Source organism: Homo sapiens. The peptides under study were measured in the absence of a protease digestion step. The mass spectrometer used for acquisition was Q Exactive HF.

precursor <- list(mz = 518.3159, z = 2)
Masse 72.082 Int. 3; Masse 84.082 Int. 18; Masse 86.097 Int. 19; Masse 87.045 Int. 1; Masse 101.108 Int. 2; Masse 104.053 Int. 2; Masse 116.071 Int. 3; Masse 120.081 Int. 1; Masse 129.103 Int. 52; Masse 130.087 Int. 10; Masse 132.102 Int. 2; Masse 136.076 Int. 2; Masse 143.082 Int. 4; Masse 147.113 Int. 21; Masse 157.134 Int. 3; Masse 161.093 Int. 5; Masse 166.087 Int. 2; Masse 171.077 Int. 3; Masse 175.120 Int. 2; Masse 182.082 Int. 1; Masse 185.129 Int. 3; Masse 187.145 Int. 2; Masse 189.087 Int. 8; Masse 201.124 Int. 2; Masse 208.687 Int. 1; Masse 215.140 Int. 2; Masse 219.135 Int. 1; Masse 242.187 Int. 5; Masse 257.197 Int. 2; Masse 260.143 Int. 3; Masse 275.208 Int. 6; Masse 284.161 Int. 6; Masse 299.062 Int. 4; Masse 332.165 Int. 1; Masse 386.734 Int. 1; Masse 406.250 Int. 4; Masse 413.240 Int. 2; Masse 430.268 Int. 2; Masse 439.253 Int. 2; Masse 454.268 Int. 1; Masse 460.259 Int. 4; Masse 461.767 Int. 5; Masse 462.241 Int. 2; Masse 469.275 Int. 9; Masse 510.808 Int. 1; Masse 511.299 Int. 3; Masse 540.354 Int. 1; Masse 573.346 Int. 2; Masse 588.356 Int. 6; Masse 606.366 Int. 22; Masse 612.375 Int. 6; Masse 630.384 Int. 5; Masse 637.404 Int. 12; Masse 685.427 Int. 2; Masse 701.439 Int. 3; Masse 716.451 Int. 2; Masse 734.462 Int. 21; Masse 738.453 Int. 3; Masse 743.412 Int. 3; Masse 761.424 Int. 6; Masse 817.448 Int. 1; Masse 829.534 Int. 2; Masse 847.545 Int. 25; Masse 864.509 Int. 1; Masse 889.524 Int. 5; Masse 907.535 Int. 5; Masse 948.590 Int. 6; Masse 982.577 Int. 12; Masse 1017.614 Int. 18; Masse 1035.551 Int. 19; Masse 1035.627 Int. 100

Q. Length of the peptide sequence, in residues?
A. Its length is 9 residues.

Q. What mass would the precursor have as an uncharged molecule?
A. Take the m/z, subtract 1.00728, multiply what remains by 2, and you get 1034.617 Da.

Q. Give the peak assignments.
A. 147.113 = y1 +K; 275.208 = y2 +K; 406.250 = y3 +M; 606.366 = y5 +SI; 734.462 = y6 +K; 847.545 = y7 +L; 948.590 = y8 +T; 189.087 = b2 +ST; 430.268 = b4 +LK; 630.384 = b6 +SI; 761.424 = b7 +M; 889.524 = b8 +K; 129.103 = y1-H2O; 130.087 = y1-NH3; 257.197 = y2-H2O; 588.356 = y5-H2O; 716.451 = y6-H2O; 829.534 = y7-H2O; 171.077 = b2-H2O; 284.161 = b3-H2O; 413.240 = b4-NH3; 612.375 = b6-H2O; 743.412 = b7-H2O; 161.093 = a2; 1035.627 = precursor; 332.165 = internal-SIM; 460.259 = internal-KSIM; 84.082 = K-NH3 immonium; 86.097 = L/I immonium; 101.108 = K immonium; 104.053 = M immonium

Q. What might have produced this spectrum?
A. STLKSIMKK
Match confidence: 95%